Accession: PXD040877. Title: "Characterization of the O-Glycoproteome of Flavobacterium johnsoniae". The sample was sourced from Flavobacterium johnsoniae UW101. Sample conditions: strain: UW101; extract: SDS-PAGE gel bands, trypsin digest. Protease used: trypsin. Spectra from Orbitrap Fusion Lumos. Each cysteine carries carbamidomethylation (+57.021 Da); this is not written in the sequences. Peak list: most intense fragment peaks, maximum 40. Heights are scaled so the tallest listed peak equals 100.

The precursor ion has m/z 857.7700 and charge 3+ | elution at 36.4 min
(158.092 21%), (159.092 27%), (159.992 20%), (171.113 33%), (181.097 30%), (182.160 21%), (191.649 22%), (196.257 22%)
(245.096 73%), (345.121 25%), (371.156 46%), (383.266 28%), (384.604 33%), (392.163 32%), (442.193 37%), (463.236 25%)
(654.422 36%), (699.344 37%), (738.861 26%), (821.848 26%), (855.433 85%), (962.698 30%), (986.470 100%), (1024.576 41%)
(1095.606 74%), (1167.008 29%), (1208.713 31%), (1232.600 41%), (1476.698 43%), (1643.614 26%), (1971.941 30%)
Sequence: (ac)-KVIISAPSADAPM(ox)FVMGVNHETAK 0.30 or (ac)-KVIISAPSADAP(ox)MFVMGVNHETAK 0.05 or other 0.65
Localization is not certain.
Precursor neutral mass: 2570.288 Da
Peak annotations (top candidate): 171.113 b1, 245.096 internal-PM(ox), 371.156 internal-PSAD, 383.266 b3, 392.163 internal-PM(ox)F, 442.193 internal-PSADA, 654.422 b6, 699.344 y6, 855.433 y8, 986.470 y9, 1024.576 b10, 1095.606 b11, 1232.600 y11, 1476.698 y13